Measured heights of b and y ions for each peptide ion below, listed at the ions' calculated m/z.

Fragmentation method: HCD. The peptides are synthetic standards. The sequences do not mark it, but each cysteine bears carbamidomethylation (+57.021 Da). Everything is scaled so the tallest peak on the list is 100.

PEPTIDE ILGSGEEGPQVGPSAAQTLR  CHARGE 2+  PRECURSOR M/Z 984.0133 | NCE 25
175.1190 8 y1
227.1754 3 b2
284.1969 1 b3
288.2030 3 y2
371.2289 2 b4
389.2507 7 y3
517.3093 6 y4
557.2930 5 b6
588.3464 8 y5
612.8384 4 y12^2
641.3491 3 y13^2
659.3835 4 y6
686.3356 10 b7
705.8704 2 y14^2
743.3570 9 b8
746.4155 2 y7
770.3917 1 y15^2
798.9025 6 y16^2
840.4098 1 b9
842.4185 5 y17^2
843.4683 20 y8
870.9292 30 y18^2
900.4897 100 y9
927.4713 8 y19^2
968.4683 8 b10
999.5582 16 y10
1067.5367 28 b11
1124.5582 5 b12
1127.6167 2 y11
1224.6696 20 y12
1281.6909 27 y13
1379.6802 2 b15
1410.7335 10 y14
1450.7173 2 b16
1539.7761 2 y15
1578.7759 1 b17
1596.7976 2 y16
1740.8511 2 y18
1792.9076 1 b19

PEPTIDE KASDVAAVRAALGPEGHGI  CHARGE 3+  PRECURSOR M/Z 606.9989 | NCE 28
132.1019 3 y1
189.1234 8 y2
200.1394 22 b2
287.1714 4 b3
326.1823 23 y3
333.6639 1 y7^2
383.2037 20 y4
390.2060 1 y8^2
402.1983 15 b4
449.7589 4 b9^2
485.2774 2 b10^2
501.2667 8 b5
520.7960 7 b11^2
539.2936 4 y11^2
572.3038 2 b6
577.3380 11 b12^2
588.8278 3 y12^2
605.8488 13 b13^2
609.2991 8 y6
624.3464 10 y13^2
643.3409 3 b7
654.3751 2 b14^2
659.8649 31 y14^2
666.3206 18 y7
709.3992 31 y15^2
718.8964 22 b15^2
742.4094 2 b8
747.4072 53 b16^2
766.9126 13 y16^2
779.4046 6 y8
810.4286 88 y17^2
815.9366 8 b17^2
845.9472 100 y18^2
850.4418 2 y9
921.4789 3 y10
1176.6484 1 y12

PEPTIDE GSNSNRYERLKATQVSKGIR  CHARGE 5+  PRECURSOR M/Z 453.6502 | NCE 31
145.0608 25 b2
173.1159 1 y3^2
175.1190 15 y1
237.1634 8 y4^2
263.1643 2 y7^3
280.6794 20 y5^2
288.2030 5 y2
330.2136 9 y6^2
345.2245 74 y3
394.2429 2 y7^2
444.7667 5 y8^2
452.9526 6 y12^3
473.3195 44 y4
480.2853 5 y9^2
495.9669 2 y13^3
550.3213 7 y14^3
560.3515 100 y5
600.8748 2 y11^2
640.6730 1 b17^3
653.3365 3 b11^2
659.4199 23 y6

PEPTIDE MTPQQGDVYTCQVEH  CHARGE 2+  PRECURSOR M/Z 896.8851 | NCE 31
156.0768 34 y1
233.0954 7 b2
285.1194 16 y2
384.1878 10 y3
458.2068 2 b4
512.2463 5 y4
518.2318 1 y8^2
586.2654 2 b5
643.2868 1 b6
668.2853 2 y11^2
672.2770 12 y5
732.3146 4 y12^2
758.3138 1 b7
773.3246 21 y6
780.8410 100 y13^2
831.3649 7 y14^2
857.3822 1 b8
936.3880 27 y7
1035.4564 14 y8
1150.4834 6 y9
1207.5048 28 y10
1335.5634 15 y11
1463.6219 2 y12
1560.6747 5 y13

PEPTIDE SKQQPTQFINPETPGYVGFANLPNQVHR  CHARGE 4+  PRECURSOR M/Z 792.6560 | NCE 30
175.1190 14 y1
216.1343 9 b2
312.1779 17 y2
344.1928 8 b3
375.7039 17 y6^2
399.7089 3 b7^2
411.2463 8 y3
418.2230 3 y11^3
432.2459 2 y7^2
472.2514 14 b4
473.2431 12 b8^2
524.7859 2 y9^2
529.7851 3 b9^2
539.3049 4 y4
556.9584 4 y15^3
569.3042 4 b5
586.8066 2 b10^2
598.3202 2 y10^2
626.8309 5 y11^2
635.3329 2 b11^2
653.3478 9 y5
666.0060 2 y18^3
670.3519 4 b6
676.3651 6 y12^2
699.8542 1 b12^2
750.4006 100 y6
757.8968 4 y13^2
786.4075 7 y14^2
798.4105 12 b7
827.4152 4 b15^2
834.9339 56 y15^2
863.4846 12 y7
885.4577 18 y16^2
899.4575 2 y24^3
945.4789 19 b8
949.9790 3 y17^2
958.4811 2 b17^2
977.5275 19 y8
998.5016 24 b27^3
998.5054 24 y18^2
1027.5282 2 y27^3
1048.5647 19 y9
1055.5269 5 y19^2
1058.5629 9 b9
1172.6058 18 b10
1195.6331 7 y10
1252.6545 33 y11
1351.7229 10 y12
1398.7012 1 b12
1499.7489 1 b13
1514.7863 1 y13
1571.8077 1 y14
1668.8605 8 y15
1769.9082 1 y16

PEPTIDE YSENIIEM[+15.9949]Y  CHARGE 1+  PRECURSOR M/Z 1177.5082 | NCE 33
182.0812 7 y1
251.1026 24 b2
329.1166 51 y2
380.1452 13 b3
458.1591 15 y3
494.1881 89 b4
571.2432 15 y4
607.2722 100 b5
684.3273 3 y5
720.3563 17 b6
849.3989 8 b7
996.4343 3 b8